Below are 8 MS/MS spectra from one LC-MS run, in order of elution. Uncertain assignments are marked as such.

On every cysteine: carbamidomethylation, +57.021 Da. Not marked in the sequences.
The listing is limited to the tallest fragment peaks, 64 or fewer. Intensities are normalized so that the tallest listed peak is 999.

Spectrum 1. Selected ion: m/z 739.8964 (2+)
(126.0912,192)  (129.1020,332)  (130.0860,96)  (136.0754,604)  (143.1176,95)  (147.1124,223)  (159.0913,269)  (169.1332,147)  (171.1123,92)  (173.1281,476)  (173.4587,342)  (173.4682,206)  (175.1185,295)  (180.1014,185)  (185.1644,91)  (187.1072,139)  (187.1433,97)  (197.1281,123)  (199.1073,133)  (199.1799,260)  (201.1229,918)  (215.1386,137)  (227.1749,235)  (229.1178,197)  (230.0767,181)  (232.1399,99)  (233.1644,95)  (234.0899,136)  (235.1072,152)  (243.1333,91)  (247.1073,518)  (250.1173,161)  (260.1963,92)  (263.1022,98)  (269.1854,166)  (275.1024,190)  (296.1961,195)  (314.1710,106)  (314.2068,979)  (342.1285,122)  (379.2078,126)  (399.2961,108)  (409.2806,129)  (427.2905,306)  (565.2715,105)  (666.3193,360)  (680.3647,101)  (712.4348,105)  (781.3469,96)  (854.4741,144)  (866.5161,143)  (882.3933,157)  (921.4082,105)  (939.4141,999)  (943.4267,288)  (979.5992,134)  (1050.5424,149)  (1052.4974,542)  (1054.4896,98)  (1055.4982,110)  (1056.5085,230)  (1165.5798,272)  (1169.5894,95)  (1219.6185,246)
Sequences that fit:
1) SLLLLGTDTGEFGR [about even]
2) SILLLGTDTGEFGR [about even]
These differ only by I and L, which have the same mass.
Fragment ions (best match):
(126.0912,192) [unknown]  (129.1020,332) [unknown]  (130.0860,96) [unknown]  (136.0754,604) [unknown]  (143.1176,95) [internal LG-CO]  (147.1124,223) [unknown]  (159.0913,269) [unknown]  (169.1332,147) [unknown]  (171.1123,92) [internal LG]  (173.1281,476) [a2]  (173.4587,342) [unknown]  (173.4682,206) [unknown]  (175.1185,295) [y1]  (180.1014,185) [unknown]  (185.1644,91) [unknown]  (187.1072,139) [unknown]  (187.1433,97) [unknown]  (197.1281,123) [unknown]  (199.1073,133) [unknown]  (199.1799,260) [internal LL-CO]  (201.1229,918) [b2]  (215.1386,137) [unknown]  (227.1749,235) [internal LL]  (229.1178,197) [unknown]  (230.0767,181) [unknown]  (232.1399,99) [y2]  (233.1644,95) [unknown]  (234.0899,136) [unknown]  (235.1072,152) [unknown]  (243.1333,91) [unknown]  (247.1073,518) [unknown]  (250.1173,161) [unknown]  (260.1963,92) [unknown]  (263.1022,98) [unknown]  (269.1854,166) [unknown]  (275.1024,190) [unknown]  (296.1961,195) [b3-H2O]  (314.1710,106) [unknown]  (314.2068,979) [b3]  (342.1285,122) [unknown]  (379.2078,126) [y3]  (399.2961,108) [a4]  (409.2806,129) [b4-H2O]  (427.2905,306) [b4]  (565.2715,105) [y5]  (666.3193,360) [y6]  (680.3647,101) [unknown]  (712.4348,105) [unknown]  (781.3469,96) [y7]  (854.4741,144) [unknown]  (866.5161,143) [unknown]  (882.3933,157) [y8]  (921.4082,105) [y9-H2O]  (939.4141,999) [y9]  (943.4267,288) [unknown]  (979.5992,134) [unknown]  (1050.5424,149) [unknown]  (1052.4974,542) [y10]  (1054.4896,98) [unknown]  (1055.4982,110) [unknown]  (1056.5085,230) [unknown]  (1165.5798,272) [y11]  (1169.5894,95) [unknown]  (1219.6185,246) [unknown]

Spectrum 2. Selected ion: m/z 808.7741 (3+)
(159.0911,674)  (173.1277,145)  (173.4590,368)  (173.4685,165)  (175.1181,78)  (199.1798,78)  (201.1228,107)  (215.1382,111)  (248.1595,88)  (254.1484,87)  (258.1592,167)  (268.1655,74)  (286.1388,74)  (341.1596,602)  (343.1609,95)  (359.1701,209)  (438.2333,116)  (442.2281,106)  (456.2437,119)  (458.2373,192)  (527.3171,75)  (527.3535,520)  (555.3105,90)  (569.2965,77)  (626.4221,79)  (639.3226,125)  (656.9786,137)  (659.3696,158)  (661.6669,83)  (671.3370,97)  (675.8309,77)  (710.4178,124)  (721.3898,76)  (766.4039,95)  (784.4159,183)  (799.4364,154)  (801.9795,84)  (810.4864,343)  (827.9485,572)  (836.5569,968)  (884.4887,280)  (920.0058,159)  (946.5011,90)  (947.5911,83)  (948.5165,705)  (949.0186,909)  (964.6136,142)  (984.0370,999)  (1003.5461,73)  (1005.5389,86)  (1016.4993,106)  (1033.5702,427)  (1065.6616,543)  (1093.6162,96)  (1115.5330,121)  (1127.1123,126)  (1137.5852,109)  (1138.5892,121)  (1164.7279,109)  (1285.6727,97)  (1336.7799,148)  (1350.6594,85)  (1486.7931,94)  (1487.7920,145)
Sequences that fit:
1) ATWVAGALGGVRPEVMGIGPVASTK [highly likely]
Intensity explained: 49%
Cleavages seen: 11 of 24
Order not shown by the fragments: A1-W3, G10-V11, P13-I18, G19-S23, T24-K25
Fragment ions:
(159.0911,674) [imm. W]  (173.1277,145) [unknown]  (173.4590,368) [unknown]  (173.4685,165) [unknown]  (175.1181,78) [unknown]  (199.1798,78) [unknown]  (201.1228,107) [unknown]  (215.1382,111) [unknown]  (248.1595,88) [y2]  (254.1484,87) [internal GPV]  (258.1592,167) [unknown]  (268.1655,74) [internal IGP]  (286.1388,74) [unknown]  (341.1596,602) [b3-H2O]  (343.1609,95) [unknown]  (359.1701,209) [b3]  (438.2333,116) [unknown]  (442.2281,106) [unknown]  (456.2437,119) [internal PVAST]  (458.2373,192) [b4]  (527.3171,75) [unknown]  (527.3535,520) [unknown]  (555.3105,90) [unknown]  (569.2965,77) [unknown]  (626.4221,79) [unknown]  (639.3226,125) [b7-H2O]  (656.9786,137) [unknown]  (659.3696,158) [y7]  (661.6669,83) [unknown]  (671.3370,97) [unknown]  (675.8309,77) [unknown]  (710.4178,124) [unknown]  (721.3898,76) [y14 2+]  (766.4039,95) [unknown]  (784.4159,183) [unknown]  (799.4364,154) [y16 2+]  (801.9795,84) [unknown]  (810.4864,343) [unknown]  (827.9485,572) [y17 2+]  (836.5569,968) [unknown]  (884.4887,280) [y18 2+]  (920.0058,159) [y19 2+]  (946.5011,90) [unknown]  (947.5911,83) [unknown]  (948.5165,705) [y20 2+]  (949.0186,909) [y20 2+ isotope]  (964.6136,142) [unknown]  (984.0370,999) [y21 2+]  (1003.5461,73) [unknown]  (1005.5389,86) [unknown]  (1016.4993,106) [unknown]  (1033.5702,427) [y22 2+]  (1065.6616,543) [unknown]  (1093.6162,96) [unknown]  (1115.5330,121) [unknown]  (1127.1123,126) [unknown]  (1137.5852,109) [unknown]  (1138.5892,121) [unknown]  (1164.7279,109) [unknown]  (1285.6727,97) [y13]  (1336.7799,148) [unknown]  (1350.6594,85) [unknown]  (1486.7931,94) [unknown]  (1487.7920,145) [unknown]

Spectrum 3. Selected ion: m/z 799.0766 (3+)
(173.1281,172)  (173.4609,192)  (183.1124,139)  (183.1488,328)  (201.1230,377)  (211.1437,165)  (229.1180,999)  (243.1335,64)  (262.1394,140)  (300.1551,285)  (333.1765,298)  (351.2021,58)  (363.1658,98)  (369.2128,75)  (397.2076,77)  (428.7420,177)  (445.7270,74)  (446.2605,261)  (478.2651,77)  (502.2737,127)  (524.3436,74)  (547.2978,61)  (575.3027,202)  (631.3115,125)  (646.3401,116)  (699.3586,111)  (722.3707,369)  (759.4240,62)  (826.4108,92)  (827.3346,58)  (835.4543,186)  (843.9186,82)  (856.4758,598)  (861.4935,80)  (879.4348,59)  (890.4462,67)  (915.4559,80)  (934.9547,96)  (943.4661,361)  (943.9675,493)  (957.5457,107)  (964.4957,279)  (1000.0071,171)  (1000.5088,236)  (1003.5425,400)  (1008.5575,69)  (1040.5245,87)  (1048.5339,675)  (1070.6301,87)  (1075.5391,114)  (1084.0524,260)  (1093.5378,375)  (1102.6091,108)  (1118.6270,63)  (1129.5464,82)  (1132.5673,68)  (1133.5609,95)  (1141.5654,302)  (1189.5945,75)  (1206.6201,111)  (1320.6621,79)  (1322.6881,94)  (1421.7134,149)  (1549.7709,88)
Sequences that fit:
1) SISVQNPTSSAGYVFPIAELGEK picked at isotope +1 [almost certain]
Intensity explained: 31%
Cleavages seen: 11 of 22
Order not shown by the fragments: S1-I2, S3-A11, G21-K23
Fragment ions:
(173.1281,172) [a2]  (173.4609,192) [unknown]  (183.1124,139) [b2-H2O]  (183.1488,328) [unknown]  (201.1230,377) [b2]  (211.1437,165) [unknown]  (229.1180,999) [unknown]  (243.1335,64) [unknown]  (262.1394,140) [unknown]  (300.1551,285) [internal ELG]  (333.1765,298) [y3]  (351.2021,58) [unknown]  (363.1658,98) [unknown]  (369.2128,75) [b4-H2O]  (397.2076,77) [unknown]  (428.7420,177) [y8 2+]  (445.7270,74) [unknown]  (446.2605,261) [y4]  (478.2651,77) [unknown]  (502.2737,127) [y9 2+]  (524.3436,74) [unknown]  (547.2978,61) [unknown]  (575.3027,202) [y5]  (631.3115,125) [unknown]  (646.3401,116) [y6]  (699.3586,111) [unknown]  (722.3707,369) [unknown]  (759.4240,62) [y7]  (826.4108,92) [y16-NH3 2+]  (827.3346,58) [unknown]  (835.4543,186) [unknown]  (843.9186,82) [unknown]  (856.4758,598) [y8]  (861.4935,80) [unknown]  (879.4348,59) [unknown]  (890.4462,67) [unknown]  (915.4559,80) [unknown]  (934.9547,96) [unknown]  (943.4661,361) [unknown]  (943.9675,493) [unknown]  (957.5457,107) [unknown]  (964.4957,279) [unknown]  (1000.0071,171) [unknown]  (1000.5088,236) [unknown]  (1003.5425,400) [y9]  (1008.5575,69) [unknown]  (1040.5245,87) [unknown]  (1048.5339,675) [unknown]  (1070.6301,87) [unknown]  (1075.5391,114) [unknown]  (1084.0524,260) [unknown]  (1093.5378,375) [unknown]  (1102.6091,108) [y10]  (1118.6270,63) [unknown]  (1129.5464,82) [b12]  (1132.5673,68) [unknown]  (1133.5609,95) [unknown]  (1141.5654,302) [unknown]  (1189.5945,75) [unknown]  (1206.6201,111) [unknown]  (1320.6621,79) [unknown]  (1322.6881,94) [y12]  (1421.7134,149) [unknown]  (1549.7709,88) [unknown]

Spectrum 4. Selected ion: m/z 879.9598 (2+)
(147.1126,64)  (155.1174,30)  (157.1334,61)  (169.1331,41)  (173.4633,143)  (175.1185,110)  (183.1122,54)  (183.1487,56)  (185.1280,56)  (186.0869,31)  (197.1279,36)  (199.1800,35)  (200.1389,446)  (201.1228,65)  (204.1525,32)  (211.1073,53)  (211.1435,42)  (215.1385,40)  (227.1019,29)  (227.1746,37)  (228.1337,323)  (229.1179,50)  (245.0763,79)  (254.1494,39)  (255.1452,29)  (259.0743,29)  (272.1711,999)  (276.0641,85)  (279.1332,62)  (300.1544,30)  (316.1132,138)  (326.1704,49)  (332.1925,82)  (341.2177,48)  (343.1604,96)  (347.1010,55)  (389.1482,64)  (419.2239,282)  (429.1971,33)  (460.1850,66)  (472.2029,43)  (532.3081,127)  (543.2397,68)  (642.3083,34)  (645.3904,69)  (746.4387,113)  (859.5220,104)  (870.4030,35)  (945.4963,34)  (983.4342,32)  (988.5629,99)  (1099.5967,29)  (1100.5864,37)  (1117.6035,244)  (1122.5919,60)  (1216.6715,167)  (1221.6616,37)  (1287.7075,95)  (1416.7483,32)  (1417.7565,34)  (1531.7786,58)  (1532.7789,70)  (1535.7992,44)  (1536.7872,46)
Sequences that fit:
1) NLDEAVEELTLISGQK [almost certain]
Intensity explained: 58%
Cleavages seen: 13 of 15
Order not shown by the fragments: N1-L2, G14-Q15
Fragment ions:
(147.1126,64) [y1]  (155.1174,30) [unknown]  (157.1334,61) [unknown]  (169.1331,41) [unknown]  (173.4633,143) [unknown]  (175.1185,110) [unknown]  (183.1122,54) [internal IS-H2O]  (183.1487,56) [unknown]  (185.1280,56) [unknown]  (186.0869,31) [internal GQ]  (197.1279,36) [internal LT-H2O]  (199.1800,35) [internal LI-CO]  (200.1389,446) [a2]  (201.1228,65) [internal IS]  (204.1525,32) [unknown]  (211.1073,53) [b2-NH3]  (211.1435,42) [unknown]  (215.1385,40) [internal LT]  (227.1019,29) [unknown]  (227.1746,37) [internal LI]  (228.1337,323) [b2]  (229.1179,50) [internal LD]  (245.0763,79) [internal DE]  (254.1494,39) [unknown]  (255.1452,29) [unknown]  (259.0743,29) [unknown]  (272.1711,999) [unknown]  (276.0641,85) [unknown]  (279.1332,62) [unknown]  (300.1544,30) [internal EAV]  (316.1132,138) [internal DEA]  (326.1704,49) [unknown]  (332.1925,82) [y3]  (341.2177,48) [unknown]  (343.1604,96) [b3]  (347.1010,55) [unknown]  (389.1482,64) [unknown]  (419.2239,282) [y4]  (429.1971,33) [internal LDEA]  (460.1850,66) [unknown]  (472.2029,43) [b4]  (532.3081,127) [y5]  (543.2397,68) [b5]  (642.3083,34) [b6]  (645.3904,69) [y6]  (746.4387,113) [y7]  (859.5220,104) [y8]  (870.4030,35) [unknown]  (945.4963,34) [unknown]  (983.4342,32) [unknown]  (988.5629,99) [y9]  (1099.5967,29) [y10-H2O]  (1100.5864,37) [y10-NH3]  (1117.6035,244) [y10]  (1122.5919,60) [unknown]  (1216.6715,167) [y11]  (1221.6616,37) [unknown]  (1287.7075,95) [y12]  (1416.7483,32) [y13]  (1417.7565,34) [y13 isotope]  (1531.7786,58) [y14]  (1532.7789,70) [y14 isotope]  (1535.7992,44) [unknown]  (1536.7872,46) [unknown]

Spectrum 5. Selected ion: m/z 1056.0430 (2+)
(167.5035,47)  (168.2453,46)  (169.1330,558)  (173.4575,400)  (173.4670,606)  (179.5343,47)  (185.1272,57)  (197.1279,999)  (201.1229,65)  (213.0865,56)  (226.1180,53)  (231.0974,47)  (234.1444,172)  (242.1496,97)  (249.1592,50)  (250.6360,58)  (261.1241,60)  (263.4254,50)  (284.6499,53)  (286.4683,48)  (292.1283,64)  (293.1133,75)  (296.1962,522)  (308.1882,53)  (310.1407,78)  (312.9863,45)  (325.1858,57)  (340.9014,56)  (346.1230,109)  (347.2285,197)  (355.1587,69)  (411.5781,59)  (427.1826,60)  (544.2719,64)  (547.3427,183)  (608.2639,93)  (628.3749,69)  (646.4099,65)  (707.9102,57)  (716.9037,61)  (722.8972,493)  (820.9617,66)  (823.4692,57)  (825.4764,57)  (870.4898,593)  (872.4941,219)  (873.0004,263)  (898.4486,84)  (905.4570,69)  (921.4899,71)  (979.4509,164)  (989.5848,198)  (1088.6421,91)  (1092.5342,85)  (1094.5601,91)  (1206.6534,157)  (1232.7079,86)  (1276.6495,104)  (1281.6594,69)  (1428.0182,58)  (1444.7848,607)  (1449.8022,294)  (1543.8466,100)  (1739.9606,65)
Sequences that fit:
1) TEDVYLLAILTAAQANM[+15.9949]EK picked at isotope +1 [about even]
Fragment ions:
(167.5035,47) [unknown]  (168.2453,46) [unknown]  (169.1330,558) [unknown]  (173.4575,400) [unknown]  (173.4670,606) [unknown]  (179.5343,47) [unknown]  (185.1272,57) [unknown]  (197.1279,999) [unknown]  (201.1229,65) [unknown]  (213.0865,56) [b2-H2O]  (226.1180,53) [unknown]  (231.0974,47) [b2]  (234.1444,172) [unknown]  (242.1496,97) [unknown]  (249.1592,50) [unknown]  (250.6360,58) [unknown]  (261.1241,60) [unknown]  (263.4254,50) [unknown]  (284.6499,53) [unknown]  (286.4683,48) [unknown]  (292.1283,64) [unknown]  (293.1133,75) [unknown]  (296.1962,522) [unknown]  (308.1882,53) [unknown]  (310.1407,78) [unknown]  (312.9863,45) [unknown]  (325.1858,57) [unknown]  (340.9014,56) [unknown]  (346.1230,109) [b3]  (347.2285,197) [unknown]  (355.1587,69) [unknown]  (411.5781,59) [unknown]  (427.1826,60) [b4-H2O]  (544.2719,64) [y5-CH4SO]  (547.3427,183) [unknown]  (608.2639,93) [b5]  (628.3749,69) [unknown]  (646.4099,65) [unknown]  (707.9102,57) [unknown]  (716.9037,61) [unknown]  (722.8972,493) [unknown]  (820.9617,66) [unknown]  (823.4692,57) [unknown]  (825.4764,57) [unknown]  (870.4898,593) [unknown]  (872.4941,219) [unknown]  (873.0004,263) [unknown]  (898.4486,84) [unknown]  (905.4570,69) [b8]  (921.4899,71) [unknown]  (979.4509,164) [y9]  (989.5848,198) [unknown]  (1088.6421,91) [unknown]  (1092.5342,85) [y10]  (1094.5601,91) [unknown]  (1206.6534,157) [unknown]  (1232.7079,86) [unknown]  (1276.6495,104) [y12]  (1281.6594,69) [unknown]  (1428.0182,58) [unknown]  (1444.7848,607) [unknown]  (1449.8022,294) [unknown]  (1543.8466,100) [unknown]  (1739.9606,65) [unknown]

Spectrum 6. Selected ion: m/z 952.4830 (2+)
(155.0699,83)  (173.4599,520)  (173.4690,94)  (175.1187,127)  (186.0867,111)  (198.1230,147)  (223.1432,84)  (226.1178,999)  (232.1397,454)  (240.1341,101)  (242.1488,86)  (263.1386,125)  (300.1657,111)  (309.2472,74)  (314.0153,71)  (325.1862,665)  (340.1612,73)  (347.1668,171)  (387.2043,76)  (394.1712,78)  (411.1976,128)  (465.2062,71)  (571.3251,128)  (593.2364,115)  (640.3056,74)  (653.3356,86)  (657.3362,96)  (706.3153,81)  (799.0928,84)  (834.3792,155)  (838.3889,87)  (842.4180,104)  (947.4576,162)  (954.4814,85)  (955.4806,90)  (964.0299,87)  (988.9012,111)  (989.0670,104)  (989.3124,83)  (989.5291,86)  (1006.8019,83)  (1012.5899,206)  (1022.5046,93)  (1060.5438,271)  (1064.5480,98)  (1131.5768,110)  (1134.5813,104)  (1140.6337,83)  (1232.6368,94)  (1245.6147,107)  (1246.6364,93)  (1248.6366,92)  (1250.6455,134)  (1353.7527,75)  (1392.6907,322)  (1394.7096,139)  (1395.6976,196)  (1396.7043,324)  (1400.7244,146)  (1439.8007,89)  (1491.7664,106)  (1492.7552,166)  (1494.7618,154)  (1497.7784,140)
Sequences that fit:
1) ANPQVFNALLQIMDDGR picked at isotope +2 [almost certain]
Intensity explained: 36%
Cleavages seen: 13 of 16
Order not shown by the fragments: A1-N2, P3-Q4, M13-D14
Fragment ions:
(155.0699,83) [unknown]  (173.4599,520) [unknown]  (173.4690,94) [unknown]  (175.1187,127) [y1]  (186.0867,111) [b2]  (198.1230,147) [unknown]  (223.1432,84) [unknown]  (226.1178,999) [unknown]  (232.1397,454) [y2]  (240.1341,101) [unknown]  (242.1488,86) [unknown]  (263.1386,125) [unknown]  (300.1657,111) [unknown]  (309.2472,74) [unknown]  (314.0153,71) [unknown]  (325.1862,665) [internal PQV]  (340.1612,73) [internal NPQ]  (347.1668,171) [y3]  (387.2043,76) [unknown]  (394.1712,78) [b4-NH3]  (411.1976,128) [b4]  (465.2062,71) [unknown]  (571.3251,128) [unknown]  (593.2364,115) [y5]  (640.3056,74) [b6-NH3]  (653.3356,86) [unknown]  (657.3362,96) [b6]  (706.3153,81) [y6]  (799.0928,84) [unknown]  (834.3792,155) [y7]  (838.3889,87) [unknown]  (842.4180,104) [b8]  (947.4576,162) [y8]  (954.4814,85) [unknown]  (955.4806,90) [unknown]  (964.0299,87) [unknown]  (988.9012,111) [unknown]  (989.0670,104) [unknown]  (989.3124,83) [unknown]  (989.5291,86) [unknown]  (1006.8019,83) [unknown]  (1012.5899,206) [unknown]  (1022.5046,93) [unknown]  (1060.5438,271) [y9]  (1064.5480,98) [unknown]  (1131.5768,110) [y10]  (1134.5813,104) [unknown]  (1140.6337,83) [unknown]  (1232.6368,94) [unknown]  (1245.6147,107) [y11]  (1246.6364,93) [unknown]  (1248.6366,92) [unknown]  (1250.6455,134) [unknown]  (1353.7527,75) [unknown]  (1392.6907,322) [y12]  (1394.7096,139) [unknown]  (1395.6976,196) [unknown]  (1396.7043,324) [unknown]  (1400.7244,146) [unknown]  (1439.8007,89) [unknown]  (1491.7664,106) [y13]  (1492.7552,166) [unknown]  (1494.7618,154) [unknown]  (1497.7784,140) [unknown]

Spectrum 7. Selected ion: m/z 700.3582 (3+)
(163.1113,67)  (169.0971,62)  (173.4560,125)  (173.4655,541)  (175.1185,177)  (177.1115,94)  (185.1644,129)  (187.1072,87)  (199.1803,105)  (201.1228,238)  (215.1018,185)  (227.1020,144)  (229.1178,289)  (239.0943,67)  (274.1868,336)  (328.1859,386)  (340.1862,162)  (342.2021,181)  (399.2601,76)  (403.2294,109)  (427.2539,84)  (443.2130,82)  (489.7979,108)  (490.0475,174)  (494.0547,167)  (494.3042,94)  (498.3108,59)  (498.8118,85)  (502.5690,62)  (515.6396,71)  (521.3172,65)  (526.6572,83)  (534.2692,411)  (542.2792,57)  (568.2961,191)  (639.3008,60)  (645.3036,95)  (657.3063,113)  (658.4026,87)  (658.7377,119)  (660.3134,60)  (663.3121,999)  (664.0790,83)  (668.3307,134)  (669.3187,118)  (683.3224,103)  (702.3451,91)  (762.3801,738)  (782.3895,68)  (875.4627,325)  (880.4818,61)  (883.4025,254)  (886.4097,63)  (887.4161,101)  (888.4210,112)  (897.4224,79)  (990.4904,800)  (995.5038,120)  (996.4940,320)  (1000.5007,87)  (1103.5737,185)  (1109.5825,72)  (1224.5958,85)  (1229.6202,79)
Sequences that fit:
1) VDLVDDPELIDLVEMEVR [highly likely]
Intensity explained: 66%
Cleavages seen: 16 of 17
Order not shown by the fragments: P7-E8
Fragment ions:
(163.1113,67) [unknown]  (169.0971,62) [unknown]  (173.4560,125) [unknown]  (173.4655,541) [unknown]  (175.1185,177) [y1]  (177.1115,94) [unknown]  (185.1644,129) [unknown]  (187.1072,87) [a2]  (199.1803,105) [unknown]  (201.1228,238) [internal DL-CO]  (215.1018,185) [b2]  (227.1020,144) [internal PE]  (229.1178,289) [internal DL]  (239.0943,67) [unknown]  (274.1868,336) [y2]  (328.1859,386) [b3]  (340.1862,162) [internal PEL]  (342.2021,181) [internal LID]  (399.2601,76) [a4]  (403.2294,109) [y3]  (427.2539,84) [b4]  (443.2130,82) [internal DLVD]  (489.7979,108) [unknown]  (490.0475,174) [unknown]  (494.0547,167) [unknown]  (494.3042,94) [unknown]  (498.3108,59) [unknown]  (498.8118,85) [unknown]  (502.5690,62) [unknown]  (515.6396,71) [unknown]  (521.3172,65) [unknown]  (526.6572,83) [unknown]  (534.2692,411) [y4]  (542.2792,57) [b5]  (568.2961,191) [internal PELID]  (639.3008,60) [b6-H2O]  (645.3036,95) [y5-H2O]  (657.3063,113) [b6]  (658.4026,87) [unknown]  (658.7377,119) [unknown]  (660.3134,60) [unknown]  (663.3121,999) [y5]  (664.0790,83) [unknown]  (668.3307,134) [unknown]  (669.3187,118) [unknown]  (683.3224,103) [unknown]  (702.3451,91) [unknown]  (762.3801,738) [y6]  (782.3895,68) [unknown]  (875.4627,325) [y7]  (880.4818,61) [unknown]  (883.4025,254) [b8]  (886.4097,63) [unknown]  (887.4161,101) [unknown]  (888.4210,112) [unknown]  (897.4224,79) [unknown]  (990.4904,800) [y8]  (995.5038,120) [unknown]  (996.4940,320) [b9]  (1000.5007,87) [y17 2+]  (1103.5737,185) [y9]  (1109.5825,72) [unknown]  (1224.5958,85) [b11]  (1229.6202,79) [unknown]

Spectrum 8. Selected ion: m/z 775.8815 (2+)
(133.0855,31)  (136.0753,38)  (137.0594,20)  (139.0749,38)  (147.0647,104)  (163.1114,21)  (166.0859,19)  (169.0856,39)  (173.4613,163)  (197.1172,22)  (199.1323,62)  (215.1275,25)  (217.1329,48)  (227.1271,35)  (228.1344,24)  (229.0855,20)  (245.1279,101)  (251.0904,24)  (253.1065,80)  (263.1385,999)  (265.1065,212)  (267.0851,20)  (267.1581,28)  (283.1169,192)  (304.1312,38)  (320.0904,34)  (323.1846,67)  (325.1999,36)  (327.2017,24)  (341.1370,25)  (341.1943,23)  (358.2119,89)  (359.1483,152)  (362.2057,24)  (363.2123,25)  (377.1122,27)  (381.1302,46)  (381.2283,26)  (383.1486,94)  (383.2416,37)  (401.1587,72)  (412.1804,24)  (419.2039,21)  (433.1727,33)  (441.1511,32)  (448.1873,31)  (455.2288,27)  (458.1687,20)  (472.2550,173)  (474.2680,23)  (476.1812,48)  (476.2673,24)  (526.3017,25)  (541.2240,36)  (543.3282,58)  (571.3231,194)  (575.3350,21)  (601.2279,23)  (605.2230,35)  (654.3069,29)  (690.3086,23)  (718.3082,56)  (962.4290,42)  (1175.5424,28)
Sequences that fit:
1) GDM[+15.9949]GVEIPFINVPF [almost certain]
Intensity explained: 50%
Cleavages seen: 9 of 13
Order not shown by the fragments: G1-M3, P8-F9, I10-N11
Fragment ions:
(133.0855,31) [unknown]  (136.0753,38) [unknown]  (137.0594,20) [unknown]  (139.0749,38) [unknown]  (147.0647,104) [unknown]  (163.1114,21) [unknown]  (166.0859,19) [y1]  (169.0856,39) [unknown]  (173.4613,163) [unknown]  (197.1172,22) [unknown]  (199.1323,62) [unknown]  (215.1275,25) [unknown]  (217.1329,48) [unknown]  (227.1271,35) [unknown]  (228.1344,24) [unknown]  (229.0855,20) [unknown]  (245.1279,101) [y2-H2O]  (251.0904,24) [unknown]  (253.1065,80) [unknown]  (263.1385,999) [y2]  (265.1065,212) [unknown]  (267.0851,20) [unknown]  (267.1581,28) [unknown]  (283.1169,192) [unknown]  (304.1312,38) [internal M[+15.9949]GV]  (320.0904,34) [b3]  (323.1846,67) [unknown]  (325.1999,36) [unknown]  (327.2017,24) [internal INV]  (341.1370,25) [unknown]  (341.1943,23) [unknown]  (358.2119,89) [internal IPF]  (359.1483,152) [unknown]  (362.2057,24) [y3]  (363.2123,25) [unknown]  (377.1122,27) [b4]  (381.1302,46) [unknown]  (381.2283,26) [unknown]  (383.1486,94) [unknown]  (383.2416,37) [unknown]  (401.1587,72) [unknown]  (412.1804,24) [b5-CH4SO]  (419.2039,21) [unknown]  (433.1727,33) [internal M[+15.9949]GVE]  (441.1511,32) [unknown]  (448.1873,31) [a5]  (455.2288,27) [unknown]  (458.1687,20) [b5-H2O]  (472.2550,173) [internal PFIN]  (474.2680,23) [internal FINV]  (476.1812,48) [b5]  (476.2673,24) [unknown]  (526.3017,25) [unknown]  (541.2240,36) [b6-CH4SO]  (543.3282,58) [unknown]  (571.3231,194) [internal PFINV]  (575.3350,21) [unknown]  (601.2279,23) [unknown]  (605.2230,35) [b6]  (654.3069,29) [b7-CH4SO]  (690.3086,23) [a7]  (718.3082,56) [b7]  (962.4290,42) [b9]  (1175.5424,28) [unknown]

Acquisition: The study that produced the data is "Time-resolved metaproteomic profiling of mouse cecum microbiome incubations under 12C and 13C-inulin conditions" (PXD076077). Mouse cecal microbial communities were incubated anaerobically in diluted medium with inulin, either unlabeled or uniformly 13C-labeled, to trace substrate assimilation into proteins by proteomic stable isotope probing. Samples were taken over a 24-hour time course (0–24 h) with biological replicates and analysed by label-free metaproteomics. The digestion used trypsin. Measured on Orbitrap Fusion (HCD).